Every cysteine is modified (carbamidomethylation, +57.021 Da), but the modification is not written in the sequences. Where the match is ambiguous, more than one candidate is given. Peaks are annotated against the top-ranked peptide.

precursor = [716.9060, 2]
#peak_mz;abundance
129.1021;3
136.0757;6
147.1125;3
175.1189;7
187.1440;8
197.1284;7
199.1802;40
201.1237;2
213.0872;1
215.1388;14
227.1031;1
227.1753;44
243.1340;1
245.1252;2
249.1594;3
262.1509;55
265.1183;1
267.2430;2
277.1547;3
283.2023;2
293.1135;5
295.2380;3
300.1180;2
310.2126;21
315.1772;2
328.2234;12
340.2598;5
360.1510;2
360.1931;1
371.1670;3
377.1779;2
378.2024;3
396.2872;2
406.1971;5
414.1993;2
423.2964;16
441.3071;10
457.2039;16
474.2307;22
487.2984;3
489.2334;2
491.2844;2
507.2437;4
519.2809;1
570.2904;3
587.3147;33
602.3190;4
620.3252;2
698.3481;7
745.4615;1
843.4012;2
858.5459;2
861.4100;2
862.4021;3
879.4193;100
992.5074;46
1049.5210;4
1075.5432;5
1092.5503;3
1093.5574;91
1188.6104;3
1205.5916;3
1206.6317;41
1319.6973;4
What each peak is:
136.0757: imm. Y
175.1189: y1
187.1440: internal IT-CO
197.1284: internal IT-H2O
199.1802: a2
213.0872: internal PD
215.1388: internal IT
227.1753: b2
243.1340: internal EL
245.1252: y2-NH3
249.1594: internal LY-CO
262.1509: y2
265.1183: internal YE-CO
277.1547: internal LY
293.1135: internal YE
300.1180: internal PDS
310.2126: internal LIT-H2O
328.2234: internal LIT
340.2598: b3
360.1510: y3-NH3
360.1931: internal TLY-H2O
377.1779: y3
378.2024: internal TLY
406.1971: internal LYE
423.2964: b4-H2O
441.3071: b4
457.2039: y4-NH3
474.2307: y4
491.2844: internal ITLY
507.2437: internal TLYE
519.2809: internal LYEL
570.2904: y5-NH3
587.3147: y5
698.3481: y6-H2O
861.4100: y7-H2O
862.4021: y7-NH3
879.4193: y7
992.5074: y8
1075.5432: y9-H2O
1093.5574: y9
1206.6317: y10
Candidates:
* LLITLYELPDSR, 99%
PTMs: none; Formula: C66H109N15O20; Monoisotopic mass: 1431.7973 Da; Neutral mass: 1431.797 Da; Order not fixed by the main ion series: Y6-E7

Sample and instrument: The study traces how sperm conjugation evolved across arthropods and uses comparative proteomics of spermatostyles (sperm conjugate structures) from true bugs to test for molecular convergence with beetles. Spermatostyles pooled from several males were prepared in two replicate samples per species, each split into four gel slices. The sample: organism: Cuerna striata; material: spermatostyles (pooled from several males); extract: SDS-PAGE gel slice, in-gel tryptic digest; fraction: gel slice 2. Enzyme: trypsin. Data acquired on Orbitrap Fusion Lumos.